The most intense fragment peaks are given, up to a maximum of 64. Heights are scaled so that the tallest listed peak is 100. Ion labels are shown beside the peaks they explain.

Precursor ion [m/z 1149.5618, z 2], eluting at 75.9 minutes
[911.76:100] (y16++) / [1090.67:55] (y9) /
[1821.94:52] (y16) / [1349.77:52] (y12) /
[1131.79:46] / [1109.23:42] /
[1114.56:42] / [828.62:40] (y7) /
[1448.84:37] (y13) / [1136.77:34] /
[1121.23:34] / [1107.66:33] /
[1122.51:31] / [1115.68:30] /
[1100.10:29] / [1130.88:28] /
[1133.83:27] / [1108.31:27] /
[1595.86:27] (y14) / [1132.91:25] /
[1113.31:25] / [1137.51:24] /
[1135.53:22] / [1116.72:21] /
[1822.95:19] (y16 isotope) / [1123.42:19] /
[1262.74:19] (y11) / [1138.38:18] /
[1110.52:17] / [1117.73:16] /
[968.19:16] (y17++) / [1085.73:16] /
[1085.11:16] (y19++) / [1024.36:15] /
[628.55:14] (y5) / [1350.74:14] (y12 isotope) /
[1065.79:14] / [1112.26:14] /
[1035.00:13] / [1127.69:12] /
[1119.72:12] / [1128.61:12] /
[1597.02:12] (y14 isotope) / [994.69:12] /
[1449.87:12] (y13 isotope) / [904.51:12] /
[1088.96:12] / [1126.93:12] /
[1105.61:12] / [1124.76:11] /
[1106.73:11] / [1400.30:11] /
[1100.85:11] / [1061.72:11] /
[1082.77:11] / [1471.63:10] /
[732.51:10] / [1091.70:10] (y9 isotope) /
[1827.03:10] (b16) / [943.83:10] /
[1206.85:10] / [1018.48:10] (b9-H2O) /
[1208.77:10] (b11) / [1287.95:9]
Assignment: ESFLPEFVSGDFDSIRPEVK (confidence 90%)
Mods: none; Precursor mass error: -5.5 ppm; Intensity explained: 38%; Cleavages seen: 11 of 19; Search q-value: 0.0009; Protein match: Thiamine pyrophosphokinase 1 (Tpk1, Q9R0M5)

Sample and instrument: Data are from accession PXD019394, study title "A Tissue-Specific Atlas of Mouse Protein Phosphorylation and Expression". Sample: Mus musculus. Recorded for this sample: run type: fraction series; material: brain; extract: whole proteome, in-gel tryptic digest; fraction: 11. Cleaved with trypsin. Instrument: LTQ Orbitrap, CID. Fragments were measured at unit resolution, so match them within 0.5 m/z.